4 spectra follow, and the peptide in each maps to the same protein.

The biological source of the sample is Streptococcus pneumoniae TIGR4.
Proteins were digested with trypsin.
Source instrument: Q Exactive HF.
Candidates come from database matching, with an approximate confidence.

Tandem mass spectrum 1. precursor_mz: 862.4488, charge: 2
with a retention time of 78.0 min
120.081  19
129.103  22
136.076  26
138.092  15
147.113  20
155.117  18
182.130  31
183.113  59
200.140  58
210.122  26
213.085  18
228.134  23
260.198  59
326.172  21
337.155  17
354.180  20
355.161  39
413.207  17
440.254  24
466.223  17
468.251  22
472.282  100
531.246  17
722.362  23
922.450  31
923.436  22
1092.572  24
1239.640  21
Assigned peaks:
147.113	y1
260.198	y2
472.282	y4
722.362	y6
922.450	y8
1092.572	y10
1239.640	y11
228.134	b2
129.103	y1-H2O
210.122	b2-H2O
354.180	b4-H2O
355.161	b4-NH3
468.251	b5-NH3
200.140	a2
326.172	internal PDL
120.081	imm(F)
136.076	imm(Y)
Candidate: QVSGIFAVAESYPDLK
Reliability: 99%
Other candidates: none

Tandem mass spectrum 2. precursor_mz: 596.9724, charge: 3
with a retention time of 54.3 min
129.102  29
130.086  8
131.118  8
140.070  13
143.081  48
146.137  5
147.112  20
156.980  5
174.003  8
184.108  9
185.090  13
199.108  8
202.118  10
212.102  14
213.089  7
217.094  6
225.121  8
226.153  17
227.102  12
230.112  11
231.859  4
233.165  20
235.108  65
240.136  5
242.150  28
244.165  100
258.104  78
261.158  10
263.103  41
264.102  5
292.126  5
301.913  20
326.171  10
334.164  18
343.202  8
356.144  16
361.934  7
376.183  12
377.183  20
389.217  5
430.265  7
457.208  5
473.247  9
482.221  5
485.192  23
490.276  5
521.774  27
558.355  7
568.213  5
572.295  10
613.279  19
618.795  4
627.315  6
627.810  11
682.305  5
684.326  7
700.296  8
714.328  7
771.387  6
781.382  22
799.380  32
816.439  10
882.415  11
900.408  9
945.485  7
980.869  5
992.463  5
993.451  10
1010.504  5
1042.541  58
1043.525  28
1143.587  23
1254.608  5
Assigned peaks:
147.112	y1
244.165	y2
430.265	y4
558.355	y5
816.439	y7
945.485	y8
473.247	y8 2+
1042.541	y9
521.774	y9 2+
1143.587	y10
572.295	y10 2+
143.081	b2
258.104	b3
129.102	y1-H2O
130.086	y1-NH3
226.153	y2-H2O
1254.608	y11-NH3
627.315	y11-H2O 2+
627.810	y11-NH3 2+
230.112	a3
356.144	internal PEE
376.183	internal DFL
389.217	internal FLQ
613.279	internal PEEEK
Candidate: AADFLQTPEEEKSVPK
Reliability: 99%
Other candidates: none

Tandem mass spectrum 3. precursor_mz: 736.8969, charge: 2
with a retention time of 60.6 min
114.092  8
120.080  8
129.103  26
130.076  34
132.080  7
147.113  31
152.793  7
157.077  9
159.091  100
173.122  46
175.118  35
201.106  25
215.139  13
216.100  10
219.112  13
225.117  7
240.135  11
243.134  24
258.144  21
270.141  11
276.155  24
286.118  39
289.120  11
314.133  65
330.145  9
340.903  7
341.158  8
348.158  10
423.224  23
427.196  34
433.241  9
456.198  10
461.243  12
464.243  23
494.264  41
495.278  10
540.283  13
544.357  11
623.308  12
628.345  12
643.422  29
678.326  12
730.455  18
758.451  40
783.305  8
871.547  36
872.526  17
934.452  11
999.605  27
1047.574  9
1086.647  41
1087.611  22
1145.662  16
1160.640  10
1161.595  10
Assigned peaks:
175.118	y1
544.357	y4
643.422	y5
758.451	y6
871.547	y7
999.605	y8
1086.647	y9
628.345	y10-NH3 2+
159.091	imm(W)
Candidate: EAWSQIDVQLKR
Reliability: 99%
Other candidates: none

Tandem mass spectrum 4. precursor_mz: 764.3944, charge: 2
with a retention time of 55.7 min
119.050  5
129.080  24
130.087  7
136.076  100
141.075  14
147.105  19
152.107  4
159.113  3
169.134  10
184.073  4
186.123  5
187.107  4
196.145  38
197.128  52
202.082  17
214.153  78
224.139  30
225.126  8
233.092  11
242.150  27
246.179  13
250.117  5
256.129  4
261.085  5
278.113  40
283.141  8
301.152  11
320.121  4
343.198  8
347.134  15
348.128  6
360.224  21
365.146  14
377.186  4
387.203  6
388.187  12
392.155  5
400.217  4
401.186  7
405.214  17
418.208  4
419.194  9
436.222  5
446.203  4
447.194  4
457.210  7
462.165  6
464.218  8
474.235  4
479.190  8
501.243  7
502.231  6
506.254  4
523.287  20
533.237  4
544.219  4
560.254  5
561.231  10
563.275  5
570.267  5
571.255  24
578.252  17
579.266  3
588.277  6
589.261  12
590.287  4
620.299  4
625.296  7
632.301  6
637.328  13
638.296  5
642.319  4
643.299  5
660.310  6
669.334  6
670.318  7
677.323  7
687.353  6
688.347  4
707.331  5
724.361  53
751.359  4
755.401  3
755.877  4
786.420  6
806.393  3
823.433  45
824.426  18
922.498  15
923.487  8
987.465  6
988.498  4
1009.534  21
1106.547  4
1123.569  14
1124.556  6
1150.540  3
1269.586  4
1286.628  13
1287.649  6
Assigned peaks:
246.179	y2
360.224	y3
523.287	y4
637.328	y5
724.361	y6
823.433	y7
922.498	y8
1009.534	y9
1123.569	y10
1286.628	y11
242.150	b2
405.214	b3
130.087	y1-NH3
343.198	y3-NH3
506.254	y4-NH3
620.299	y5-NH3
707.331	y6-NH3
806.393	y7-NH3
1106.547	y10-NH3
224.139	b2-H2O
225.126	b2-NH3
387.203	b3-H2O
388.187	b3-NH3
501.243	b4-H2O
502.231	b4-NH3
588.277	b5-H2O
589.261	b5-NH3
687.353	b6-H2O
786.420	b7-H2O
1150.540	b10-H2O
214.153	a2
755.401	p-H2O 2+
755.877	p-NH3 2+
159.113	internal SV-CO
184.073	internal NS-H2O
187.107	internal SV
202.082	internal NS
250.117	internal YN-CO
278.113	internal YN
283.141	internal NSV-H2O
301.152	internal NSV
347.134	internal YNS-H2O
365.146	internal YNS
392.155	internal NYN
400.217	internal NSVV
479.190	internal SNYN
136.076	imm(Y)
Candidate: QLYNSVVSNYNVK
Reliability: 99%
Other candidates: none

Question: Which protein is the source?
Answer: LemA protein (lemA, A0A0H2UQI3).

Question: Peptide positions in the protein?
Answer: EAWSQIDVQLKR (32-43), QVSGIFAVAESYPDLK (95-110), QLYNSVVSNYNVK (134-146), AADFLQTPEEEKSVPK (163-178).

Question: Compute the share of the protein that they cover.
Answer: 31%, that is 57 of 186 residues.